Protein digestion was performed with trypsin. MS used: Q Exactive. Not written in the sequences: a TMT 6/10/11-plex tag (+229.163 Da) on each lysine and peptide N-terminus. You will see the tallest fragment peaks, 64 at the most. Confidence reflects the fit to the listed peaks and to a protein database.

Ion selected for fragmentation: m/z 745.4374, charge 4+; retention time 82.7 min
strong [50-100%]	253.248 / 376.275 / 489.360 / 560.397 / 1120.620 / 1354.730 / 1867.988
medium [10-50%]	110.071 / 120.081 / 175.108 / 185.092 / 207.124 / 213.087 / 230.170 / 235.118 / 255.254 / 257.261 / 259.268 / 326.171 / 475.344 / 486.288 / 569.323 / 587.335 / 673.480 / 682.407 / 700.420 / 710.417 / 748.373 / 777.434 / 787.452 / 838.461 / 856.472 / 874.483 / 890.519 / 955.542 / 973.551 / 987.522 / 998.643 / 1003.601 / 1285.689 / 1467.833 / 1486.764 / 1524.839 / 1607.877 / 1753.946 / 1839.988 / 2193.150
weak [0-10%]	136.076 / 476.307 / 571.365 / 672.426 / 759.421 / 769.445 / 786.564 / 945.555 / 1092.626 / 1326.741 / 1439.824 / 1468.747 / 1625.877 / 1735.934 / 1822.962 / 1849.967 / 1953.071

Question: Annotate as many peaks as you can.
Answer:
376.275  y1+
489.360  y2+
560.397  y3+
673.480  y4+
786.564  y5+
998.643  y7+
486.288  b3+
587.335  b4+
700.420  b5+
787.452  b6+
874.483  b7+
973.551  b8+
1120.620  b9+
1354.730  b11+
1524.839  b13+
1625.877  b14+
1753.946  b15+
1867.988  b16+
2193.150  b19+
569.323  b4-H2O+
682.407  b5-H2O+
769.445  b6-H2O+
856.472  b7-H2O+
955.542  b8-H2O+
1607.877  b14-H2O+
1735.934  b15-H2O+
1849.967  b16-H2O+
672.426  a5+
945.555  a8+
1092.626  a9+
1326.741  a11+
1839.988  a16+
185.092  int(PD-CO)
207.124  int(PH-CO)
213.087  int(PD)
235.118  int(PH)
326.171  int(LPD)
110.071  H immonium
120.081  F immonium
230.170  intact tag

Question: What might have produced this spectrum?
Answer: AGQTISSVFPHLGTQNLPDLIAIK (99%)

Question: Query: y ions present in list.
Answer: y1, y2, y3, y4, y5 and y7.

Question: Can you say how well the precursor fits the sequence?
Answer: Theory gives m/z 745.4324; the error is then +6.7 ppm.